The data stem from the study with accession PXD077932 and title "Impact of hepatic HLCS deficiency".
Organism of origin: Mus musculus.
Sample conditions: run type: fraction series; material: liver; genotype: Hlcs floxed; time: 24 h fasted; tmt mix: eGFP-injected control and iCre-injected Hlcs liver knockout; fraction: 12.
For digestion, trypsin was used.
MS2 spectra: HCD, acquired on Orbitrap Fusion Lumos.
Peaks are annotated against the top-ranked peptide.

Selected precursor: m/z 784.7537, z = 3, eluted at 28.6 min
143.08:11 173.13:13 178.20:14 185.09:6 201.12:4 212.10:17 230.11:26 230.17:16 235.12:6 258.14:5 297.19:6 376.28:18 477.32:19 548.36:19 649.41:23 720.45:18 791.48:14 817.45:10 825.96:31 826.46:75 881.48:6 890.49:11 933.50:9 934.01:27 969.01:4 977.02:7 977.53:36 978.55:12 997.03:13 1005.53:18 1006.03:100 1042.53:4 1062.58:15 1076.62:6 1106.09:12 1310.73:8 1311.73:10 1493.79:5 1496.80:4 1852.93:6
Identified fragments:
y1 +K[+229.1629]: 376.28
y2 +T: 477.32
y3 +A: 548.36
y4 +T: 649.41
y5 +A: 720.45
y6 +A: 791.48
y9 +VGE: 1076.62
y11 +PH: 1310.73
y14(2+) +PSR: 825.96
y16(2+) +SQ: 933.50
y17(2+) +S: 977.02
y18(2+) +G: 1005.53
b2 +AA: 143.08
b3 +S: 230.11
b11: 1042.53
y14-NH3(2+): 817.45
y15-NH3(2+): 881.48
y18-NH3(2+): 997.03
b3-H2O: 212.10
internal-SL-CO: 173.13
internal-PS: 185.09
internal-SL: 201.12
internal-PH: 235.12
internal-SLG: 258.14
tag ion: 230.17
y11 isotope: 1311.73
Proposed peptide: AASLGSSQPSRPHVGEAATATK[+229.1629] (99%)
Modifications: a TMT 6/10/11-plex tag on K22
Chemical formula: C96[13C]4H167N30[15N]O34
Monoisotopic mass: 2351.2396 Da
Explained intensity: 51%
Backbone bonds with an ion: 14 of 21
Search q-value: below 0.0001
Protein match: Calpastatin (Cast, P51125)
Precursor neutral mass: 2351.239 Da
Order not fixed by the main ion series: S7-Q8, P9-R11, P12-H13, V14-E16